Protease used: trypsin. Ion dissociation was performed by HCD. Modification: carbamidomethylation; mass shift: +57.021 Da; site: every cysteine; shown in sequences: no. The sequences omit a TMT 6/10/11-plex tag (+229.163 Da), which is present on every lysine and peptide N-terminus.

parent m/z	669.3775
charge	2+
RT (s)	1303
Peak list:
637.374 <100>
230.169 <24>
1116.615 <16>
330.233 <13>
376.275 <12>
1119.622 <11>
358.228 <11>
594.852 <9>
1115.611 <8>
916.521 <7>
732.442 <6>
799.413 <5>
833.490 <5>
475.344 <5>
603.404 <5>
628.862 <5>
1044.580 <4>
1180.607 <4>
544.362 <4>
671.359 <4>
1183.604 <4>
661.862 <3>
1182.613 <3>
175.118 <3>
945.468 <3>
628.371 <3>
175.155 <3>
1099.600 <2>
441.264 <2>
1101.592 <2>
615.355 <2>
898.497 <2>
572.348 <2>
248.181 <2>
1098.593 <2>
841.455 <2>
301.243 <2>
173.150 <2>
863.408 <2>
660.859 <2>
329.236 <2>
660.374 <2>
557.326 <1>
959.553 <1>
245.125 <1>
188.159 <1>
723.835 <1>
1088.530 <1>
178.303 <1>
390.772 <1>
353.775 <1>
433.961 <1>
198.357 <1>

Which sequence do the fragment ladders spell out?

The precursor is at m/z 669.3775, its charge is 2+, and its neutral mass is 1336.740 Da.

The y series goes from the C-terminus, and its starting value is water plus a proton (19.018):
y1 376.275: +357.257 = K(+229.16)
y2 475.344: +99.069 = V
y3 603.404: +128.060 = Q
y4 732.442: +129.038 = E
y5 833.490: +101.048 = T
Step from the final y ion to the whole peptide (MH+): 504.26 = possibly M(+15.99) + Q, after taking off the terminal +229.16

The b-ion series, read from the N-terminus, with a start of 1.007 (one proton):
b1 358.228: +357.221 = Q with the terminal +229.16
b 863.408: +505.180 = an unresolved gap
From the last b ion up to MH+ less water: 456.33 = possibly K(+229.16) + V

Between the cleavages of b 358.228 and y 833.490, by the precursor mass: 147.04 = M(+15.99)

With a calculated mass of 1336.743 Da, QM(ox)TEQVK is the matched peptide.

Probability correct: 99%
What each peak is: y1 +K at 376.275; y2 +V at 475.344; y3 +Q at 603.404; y4 +E at 732.442; y5 +T at 833.490; b1 +Q at 358.228; b5 at 863.408; y6-CH4SO at 916.521; b2-CH4SO at 441.264; b4-CH4SO at 671.359; b5-CH4SO at 799.413; a1 at 330.233; p-CH4SO++ at 637.374; p-H2O++ at 660.374; p-NH3++ at 660.859; tag ion at 230.169